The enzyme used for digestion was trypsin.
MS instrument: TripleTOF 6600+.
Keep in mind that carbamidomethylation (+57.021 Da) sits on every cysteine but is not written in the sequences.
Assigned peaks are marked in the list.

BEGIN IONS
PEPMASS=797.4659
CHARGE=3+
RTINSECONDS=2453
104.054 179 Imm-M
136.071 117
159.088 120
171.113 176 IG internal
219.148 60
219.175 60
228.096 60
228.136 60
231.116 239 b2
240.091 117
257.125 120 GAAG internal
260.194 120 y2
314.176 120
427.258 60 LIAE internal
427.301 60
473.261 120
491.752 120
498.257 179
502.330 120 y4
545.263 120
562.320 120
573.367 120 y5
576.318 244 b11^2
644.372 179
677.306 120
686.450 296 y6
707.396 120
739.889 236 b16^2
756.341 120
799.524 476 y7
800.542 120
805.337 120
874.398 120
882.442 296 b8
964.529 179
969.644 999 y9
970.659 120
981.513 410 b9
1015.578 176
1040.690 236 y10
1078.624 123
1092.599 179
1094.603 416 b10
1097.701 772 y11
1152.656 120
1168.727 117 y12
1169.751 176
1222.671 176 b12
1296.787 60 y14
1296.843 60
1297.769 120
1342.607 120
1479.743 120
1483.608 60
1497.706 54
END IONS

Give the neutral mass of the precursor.
2389.376 Da, found by subtracting 1.00728 from the m/z and multiplying the difference by 3.

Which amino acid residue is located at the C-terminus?
K (lysine).

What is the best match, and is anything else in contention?
MVVLSHNTVIGAAGAGILIAEILK
Reliability: 0.99

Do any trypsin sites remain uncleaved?
There are none.

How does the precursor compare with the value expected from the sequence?
-0.3 ppm, based on a calculated m/z of 797.4662.

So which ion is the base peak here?
m/z 969.644 represents y9, namely the last 9 residues (GILIAEILK), charge 1+.